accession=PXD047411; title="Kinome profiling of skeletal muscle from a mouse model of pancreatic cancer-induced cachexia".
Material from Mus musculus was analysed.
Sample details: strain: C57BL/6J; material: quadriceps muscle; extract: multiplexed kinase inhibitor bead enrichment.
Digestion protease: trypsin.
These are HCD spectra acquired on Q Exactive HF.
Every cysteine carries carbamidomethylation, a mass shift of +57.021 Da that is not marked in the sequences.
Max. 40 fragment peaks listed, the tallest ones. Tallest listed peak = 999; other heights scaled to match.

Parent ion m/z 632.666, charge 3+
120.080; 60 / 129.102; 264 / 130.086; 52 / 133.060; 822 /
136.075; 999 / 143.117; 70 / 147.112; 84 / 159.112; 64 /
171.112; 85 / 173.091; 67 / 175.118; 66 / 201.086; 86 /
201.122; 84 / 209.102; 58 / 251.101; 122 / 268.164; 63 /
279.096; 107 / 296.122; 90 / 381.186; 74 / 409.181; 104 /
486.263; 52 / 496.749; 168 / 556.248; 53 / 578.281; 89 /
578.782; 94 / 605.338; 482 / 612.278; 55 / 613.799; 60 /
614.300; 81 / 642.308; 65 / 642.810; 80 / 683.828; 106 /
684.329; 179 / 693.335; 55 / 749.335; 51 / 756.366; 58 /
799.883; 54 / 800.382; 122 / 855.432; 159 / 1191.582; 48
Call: VAIYKLTGAVMHYGNMK (fairly confident)
Formula: C86H138N22O22S2; Bond coverage: 4 of 16; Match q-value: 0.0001; Protein: Myosin-4 (Myh4, Q5SX39); Organism: Mus musculus
Annotated peaks: 129.10 y1-H2O+ | 130.09 y1-NH3+ | 136.08 immonium Y | 143.12 a2+ | 147.11 y1+ | 171.11 b2+ | 612.28 y5+ | 749.34 y6+